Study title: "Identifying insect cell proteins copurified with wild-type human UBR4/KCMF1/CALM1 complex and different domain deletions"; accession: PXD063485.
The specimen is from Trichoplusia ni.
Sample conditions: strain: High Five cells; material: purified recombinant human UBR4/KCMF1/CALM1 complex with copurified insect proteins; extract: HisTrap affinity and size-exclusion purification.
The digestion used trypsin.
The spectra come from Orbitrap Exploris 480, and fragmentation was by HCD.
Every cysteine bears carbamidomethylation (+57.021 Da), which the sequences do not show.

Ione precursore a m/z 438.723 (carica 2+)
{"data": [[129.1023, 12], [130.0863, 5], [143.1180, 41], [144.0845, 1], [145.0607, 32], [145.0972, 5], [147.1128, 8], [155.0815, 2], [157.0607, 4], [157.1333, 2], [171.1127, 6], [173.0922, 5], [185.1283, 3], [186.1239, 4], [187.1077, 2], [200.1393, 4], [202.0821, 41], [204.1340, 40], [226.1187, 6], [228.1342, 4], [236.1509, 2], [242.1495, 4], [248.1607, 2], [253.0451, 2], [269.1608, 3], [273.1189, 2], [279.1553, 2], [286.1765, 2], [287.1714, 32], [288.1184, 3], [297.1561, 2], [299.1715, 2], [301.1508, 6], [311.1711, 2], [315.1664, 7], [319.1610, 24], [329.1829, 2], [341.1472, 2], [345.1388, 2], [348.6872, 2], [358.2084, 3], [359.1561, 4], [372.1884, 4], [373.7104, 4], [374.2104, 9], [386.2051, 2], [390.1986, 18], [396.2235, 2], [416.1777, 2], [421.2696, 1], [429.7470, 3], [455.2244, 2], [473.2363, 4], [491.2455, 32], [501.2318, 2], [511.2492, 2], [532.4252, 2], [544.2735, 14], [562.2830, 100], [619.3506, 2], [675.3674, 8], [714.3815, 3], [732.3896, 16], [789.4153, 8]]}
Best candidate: SGGIATADGK
Certainty: very high
Other possibilities: none
Modified residues: none
Chemical formula: C35H61N11O15
Theoretical neutral mass: 875.4349 Da
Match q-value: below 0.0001
Protein match: Zinc finger protein chinmo-like isoform X1 (LOC113493138, A0A7E5VES0)
Location: 368-377
Neutral mass: 875.431 Da
Identified fragments:
mz,ion
562.2830,y6
143.1180,int GI-CO
202.0821,b3
204.1340,y2
491.2455,y5
145.0607,b2
287.1714,a4
319.1610,y3
390.1986,y4
732.3896,y8
544.2735,y6-H2O
129.1023,y1-H2O
675.3674,y7
147.1128,y1
789.4153,y9
315.1664,b4
301.1508,y3-H2O
171.1127,int GI
173.0922,int AT
130.0863,y1-NH3
145.0972,int AT-CO
359.1561,int ATAD
228.1342,int GGI
372.1884,y4-H2O
473.2363,y5-H2O
186.1239,y2-H2O
242.1495,int GIA
714.3815,y8-H2O
185.1283,int IA
358.2084,a5
288.1184,int TAD
155.0815,int AT-H2O
157.1333,int IA-CO
299.1715,int GGIA
187.1077,y2-NH3
329.1829,y7-H2O++
286.1765,int IAT
386.2051,b5
297.1561,b4-H2O
345.1388,int TADG